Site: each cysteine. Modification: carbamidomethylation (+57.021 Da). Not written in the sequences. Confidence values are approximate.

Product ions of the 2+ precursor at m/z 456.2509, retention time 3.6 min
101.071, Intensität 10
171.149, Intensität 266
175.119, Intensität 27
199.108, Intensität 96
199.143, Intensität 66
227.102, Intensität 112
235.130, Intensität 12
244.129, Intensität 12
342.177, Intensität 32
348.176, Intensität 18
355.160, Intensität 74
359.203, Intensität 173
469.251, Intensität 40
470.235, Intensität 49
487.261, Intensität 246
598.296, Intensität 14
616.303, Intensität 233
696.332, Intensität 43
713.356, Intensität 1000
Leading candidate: VVPEQPSR (confidence 99%)
Modifications: none
Intensity explained: 100%
Backbone bonds with an ion: 5 of 7
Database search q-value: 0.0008
Order not fixed by the main ion series: P6-S7
Peak assignments: 713.356 y6; 171.149 a2; 487.261 y4; 616.303 y5; 359.203 y3; 227.102 PE internal; 199.108 PE-CO internal; 355.160 PEQ internal; 199.143 b2; 470.235 y4-NH3; 696.332 y6-NH3; 469.251 y4-H2O; 342.177 y3-NH3; 175.119 y1; 348.176 y6-H2O(2+); 598.296 y5-H2O; 235.130 y4-H2O(2+); 101.071 Imm-Q

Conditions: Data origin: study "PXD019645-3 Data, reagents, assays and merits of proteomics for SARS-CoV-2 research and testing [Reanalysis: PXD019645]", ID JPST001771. Sample details: material: cells. Digestion enzyme: trypsin. The mass spectrometer used for acquisition was Orbitrap Fusion Lumos.